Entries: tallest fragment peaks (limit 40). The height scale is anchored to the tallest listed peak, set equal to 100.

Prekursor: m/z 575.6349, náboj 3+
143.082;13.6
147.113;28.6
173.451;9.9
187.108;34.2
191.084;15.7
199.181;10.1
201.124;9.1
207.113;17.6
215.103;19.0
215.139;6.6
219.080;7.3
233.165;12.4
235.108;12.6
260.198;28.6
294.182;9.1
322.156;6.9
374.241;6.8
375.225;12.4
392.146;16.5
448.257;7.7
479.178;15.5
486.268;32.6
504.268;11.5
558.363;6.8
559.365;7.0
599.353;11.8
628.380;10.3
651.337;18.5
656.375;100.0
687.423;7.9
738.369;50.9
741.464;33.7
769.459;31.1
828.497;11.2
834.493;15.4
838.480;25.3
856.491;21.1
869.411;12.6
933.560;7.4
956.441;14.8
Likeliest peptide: IRTDLGLSMSFEDLK, probability 99%
Modifications: none
Elemental formula: C75H125N19O25S
Monoisotopic mass: 1723.8815 Da
Mass error: +0.8 ppm
Bond coverage: 11 of 14
Peak assignments:
147.113 → y1
191.084 → int. SM-28
201.124 → int. LS
207.113 → int. SF-28
219.080 → int. SM
235.108 → int. SF
260.198 → y2
375.225 → y3
392.146 → int. FED
479.178 → int. SFED
486.268 → b4
504.268 → y4
599.353 → b5
628.380 → a6
651.337 → y5
656.375 → b6
738.369 → y6
741.464 → a7
769.459 → b7
828.497 → a8
838.480 → b8-18
856.491 → b8
869.411 → y7
956.441 → y8

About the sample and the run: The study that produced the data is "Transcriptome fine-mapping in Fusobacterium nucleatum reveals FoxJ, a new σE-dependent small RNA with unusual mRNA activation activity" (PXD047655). Species sampled: Fusobacterium nucleatum subsp. nucleatum ATCC 23726. Experimental condition: strain: ATCC 23726; material: cells; genome: NZ_CP028109.1. Peptides were produced with trypsin as the protease. MS2 spectra: HCD, acquired on Orbitrap Fusion.